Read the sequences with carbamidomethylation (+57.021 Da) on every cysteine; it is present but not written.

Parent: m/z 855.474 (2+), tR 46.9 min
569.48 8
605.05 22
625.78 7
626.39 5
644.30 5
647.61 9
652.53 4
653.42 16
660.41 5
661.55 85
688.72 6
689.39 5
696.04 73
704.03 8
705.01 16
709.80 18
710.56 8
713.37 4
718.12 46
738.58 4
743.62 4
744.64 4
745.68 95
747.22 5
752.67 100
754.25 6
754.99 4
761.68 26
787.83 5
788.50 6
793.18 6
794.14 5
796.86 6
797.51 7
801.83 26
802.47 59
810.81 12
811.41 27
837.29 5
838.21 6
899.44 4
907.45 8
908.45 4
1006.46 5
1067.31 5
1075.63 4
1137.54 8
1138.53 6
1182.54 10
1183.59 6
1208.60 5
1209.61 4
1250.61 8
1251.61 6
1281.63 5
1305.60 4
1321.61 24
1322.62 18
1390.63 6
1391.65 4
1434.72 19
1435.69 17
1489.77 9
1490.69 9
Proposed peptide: LPAFVGQWTHLALSVA
Estimated confidence: 99%
Mods: none
Formula: C82H124N20O20
Explained intensity: 32%
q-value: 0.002
From protein: Collagen alpha-1(XVIII) chain (COL18A1, P39060)
Residues: 570-585
Precursor neutral mass: 1708.933 Da
Termini: one end was not made by the enzyme
Stretches of unproven order: L1-F4, G6-Q7, T9-H10, S14-V15
Peak annotations:
ion	m/z
b10²⁺	569.48
b12²⁺	661.55
b7	713.37
b13²⁺	718.12
b15²⁺	810.81
y8	811.41
b8	899.44
b10	1137.54
b10 13C	1138.53
y11	1182.54
y11 13C	1183.59
b11	1250.61
b11 13C	1251.61
y12	1281.63
b12	1321.61
b12 13C	1322.62
b13	1434.72
b13 13C	1435.69

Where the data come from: The sample material stems from Homo sapiens. Conditions of this sample: material: epiretinal membrane; clinical group: idiopathic epiretinal membrane. The digesting enzyme was trypsin. Measured on Orbitrap Fusion (CID). The fragment scans are low resolution (about ±0.5 m/z).